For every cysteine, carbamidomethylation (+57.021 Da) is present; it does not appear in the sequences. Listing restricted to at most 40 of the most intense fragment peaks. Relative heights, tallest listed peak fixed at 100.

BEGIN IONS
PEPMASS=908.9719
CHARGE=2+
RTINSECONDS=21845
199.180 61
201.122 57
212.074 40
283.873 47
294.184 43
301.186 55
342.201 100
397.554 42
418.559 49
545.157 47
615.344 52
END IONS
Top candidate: LIDLSEDVGM[Oxidation]LSVQGPK (0.60)
Precursor neutral mass: 1815.929 Da
Peak identities: 199.18 = a2, 201.12 = internal-LS, 301.19 = y3, 342.20 = b3, 615.34 = y6

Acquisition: Organism of origin: Trichoplax sp. H2. Sample conditions: material: whole animals. Digestion enzyme: trypsin. The spectra come from Q Exactive, and fragmentation was by HCD.